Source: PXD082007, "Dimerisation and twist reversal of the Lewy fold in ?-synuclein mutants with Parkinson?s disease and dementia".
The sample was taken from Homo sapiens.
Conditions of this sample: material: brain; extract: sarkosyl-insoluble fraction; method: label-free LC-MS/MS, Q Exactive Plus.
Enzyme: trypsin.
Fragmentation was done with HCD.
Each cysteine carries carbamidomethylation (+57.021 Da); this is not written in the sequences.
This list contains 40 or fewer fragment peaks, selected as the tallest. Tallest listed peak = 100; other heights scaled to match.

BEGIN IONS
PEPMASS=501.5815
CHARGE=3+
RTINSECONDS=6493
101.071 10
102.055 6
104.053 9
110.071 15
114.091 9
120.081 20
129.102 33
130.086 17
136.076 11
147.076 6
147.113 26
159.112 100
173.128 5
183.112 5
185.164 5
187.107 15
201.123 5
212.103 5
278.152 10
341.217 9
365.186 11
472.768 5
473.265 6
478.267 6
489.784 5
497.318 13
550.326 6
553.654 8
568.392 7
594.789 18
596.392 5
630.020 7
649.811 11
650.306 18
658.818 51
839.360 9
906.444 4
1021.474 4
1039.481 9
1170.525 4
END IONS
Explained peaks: 147.11 y1, 278.15 y2, 365.19 y3, 478.27 y4, 594.79 y9++, 658.82 y10++, 187.11 b2, 129.10 y1-H2O, 130.09 y1-NH3, 649.81 y10-H2O++, 650.31 y10-NH3++, 159.11 a2, 173.13 int(LS-CO), 183.11 int(LS-H2O), 201.12 int(LS), 101.07 Imm-Q, 102.06 Imm-E, 104.05 Imm-M, 120.08 Imm-F, 136.08 Imm-Y
Best candidate: SVQYRDFELSMK (prob. 99%)
Mods: none
Calculated mass: 1501.7235 Da
Precursor error: -0.6 ppm
Explained intensity: 73%
Backbone bonds with an ion: 6 of 11
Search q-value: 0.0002
Protein match: Inactive phospholipase C-like protein 1 (PLCL1, Q15111)
Taxon: Homo sapiens
Order not fixed by the main ion series: S1-V2, Y4-E8